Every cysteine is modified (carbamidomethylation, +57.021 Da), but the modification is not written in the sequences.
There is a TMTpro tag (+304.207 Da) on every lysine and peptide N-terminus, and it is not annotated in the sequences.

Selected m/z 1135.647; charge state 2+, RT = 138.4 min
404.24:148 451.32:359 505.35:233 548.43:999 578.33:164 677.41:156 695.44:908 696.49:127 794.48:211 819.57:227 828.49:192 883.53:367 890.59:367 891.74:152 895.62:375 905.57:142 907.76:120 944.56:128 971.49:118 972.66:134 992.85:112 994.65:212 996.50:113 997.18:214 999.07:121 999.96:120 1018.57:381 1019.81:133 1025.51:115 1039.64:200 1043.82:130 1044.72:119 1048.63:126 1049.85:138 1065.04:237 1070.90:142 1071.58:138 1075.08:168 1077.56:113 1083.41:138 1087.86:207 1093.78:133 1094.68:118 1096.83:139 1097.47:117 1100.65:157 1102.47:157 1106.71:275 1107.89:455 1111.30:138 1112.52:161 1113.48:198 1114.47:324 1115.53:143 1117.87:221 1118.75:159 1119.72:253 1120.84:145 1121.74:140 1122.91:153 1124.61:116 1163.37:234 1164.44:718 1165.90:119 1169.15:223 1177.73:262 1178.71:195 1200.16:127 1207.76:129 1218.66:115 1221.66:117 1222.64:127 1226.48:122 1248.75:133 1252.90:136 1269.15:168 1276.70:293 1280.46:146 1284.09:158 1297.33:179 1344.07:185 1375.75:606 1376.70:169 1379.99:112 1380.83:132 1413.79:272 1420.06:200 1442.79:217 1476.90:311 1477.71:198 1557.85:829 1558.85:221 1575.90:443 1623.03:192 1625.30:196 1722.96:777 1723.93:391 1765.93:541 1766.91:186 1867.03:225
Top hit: VTPPEGYEVVTVFPK
Reliability: 0.99
Modified residues: only the fixed ones | Monoisotopic mass: 2269.2855 Da | Intensity explained: 47% | Bond coverage: 11 of 14
What each peak is: y1 = 451.32; y2 = 548.43; y3 = 695.44; y4 = 794.48; y5 = 895.62; y6 = 994.65; y7 = 1093.78; y8 = 1222.64; y10 = 1442.79; y13 = 1765.93; y13(2+) = 883.53; y14 = 1867.03; b1 = 404.24; b2 = 505.35; b5 = 828.49; b7 = 1048.63; b8 = 1177.73; b9 = 1276.70; b10 = 1375.75; b11 = 1476.90; b12 = 1575.90; b13 = 1722.96; y3-H2O = 677.41; b12-H2O = 1557.85; a9 = 1248.75; y3+i = 696.49; b8+i = 1178.71; b10+i = 1376.70; b11+i = 1477.71; b12-H2O+i = 1558.85; b13+i = 1723.93; y13+i = 1766.91

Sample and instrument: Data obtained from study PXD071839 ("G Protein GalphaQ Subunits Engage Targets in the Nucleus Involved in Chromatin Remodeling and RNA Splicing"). The biological material was derived from Homo sapiens. Sample conditions: strain: HEK293A; material: cells; extract: streptavidin pulldown of biotinylated proteins; multiplexed conditions: Galphaq(Q209L)-TurboID, Galphaq(wild type)-TurboID, TurboID-CaaX control. The enzyme used for digestion was trypsin. Acquired on Orbitrap Fusion with CID. Fragment m/z values are accurate only to about 0.5.